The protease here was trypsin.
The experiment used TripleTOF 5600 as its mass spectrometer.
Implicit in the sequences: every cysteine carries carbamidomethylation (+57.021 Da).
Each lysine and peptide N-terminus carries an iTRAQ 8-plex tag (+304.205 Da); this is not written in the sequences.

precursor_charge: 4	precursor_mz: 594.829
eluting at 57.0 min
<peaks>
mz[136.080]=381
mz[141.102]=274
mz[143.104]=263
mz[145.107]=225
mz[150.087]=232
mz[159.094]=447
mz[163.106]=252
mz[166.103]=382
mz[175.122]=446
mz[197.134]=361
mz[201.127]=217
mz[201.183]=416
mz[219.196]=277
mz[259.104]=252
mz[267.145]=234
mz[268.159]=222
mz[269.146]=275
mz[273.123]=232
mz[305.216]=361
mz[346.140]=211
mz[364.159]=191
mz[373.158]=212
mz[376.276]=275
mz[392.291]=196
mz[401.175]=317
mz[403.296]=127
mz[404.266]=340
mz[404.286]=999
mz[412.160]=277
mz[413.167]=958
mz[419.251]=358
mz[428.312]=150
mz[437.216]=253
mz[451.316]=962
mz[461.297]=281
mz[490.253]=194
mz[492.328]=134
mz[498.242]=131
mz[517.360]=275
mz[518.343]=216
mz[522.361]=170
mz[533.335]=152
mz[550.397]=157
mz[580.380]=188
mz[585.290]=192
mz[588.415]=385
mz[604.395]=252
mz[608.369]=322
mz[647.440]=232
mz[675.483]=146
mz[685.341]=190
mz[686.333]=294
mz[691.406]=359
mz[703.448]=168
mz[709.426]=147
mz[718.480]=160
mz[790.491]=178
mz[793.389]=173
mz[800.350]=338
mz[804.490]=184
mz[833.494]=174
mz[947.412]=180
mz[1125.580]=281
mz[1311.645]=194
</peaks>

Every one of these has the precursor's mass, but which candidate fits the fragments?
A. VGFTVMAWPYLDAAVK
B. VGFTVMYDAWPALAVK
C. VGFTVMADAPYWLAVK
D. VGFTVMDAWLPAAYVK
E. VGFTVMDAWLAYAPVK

E, namely VGFTVMDAWLAYAPVK.

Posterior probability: 99%
Peak assignments: 159.094 imm W | 305.216 whole tag | 404.286 b1 | 451.316 y1 | 461.297 b2 | 533.335 y7²⁺ | 550.397 y2 | 580.380 a3 | 608.369 b3 | 647.440 y3 | 691.406 b4-H2O | 709.426 b4 | 718.480 y4 | 790.491 b5-H2O | 1125.580 b8 | 1311.645 b9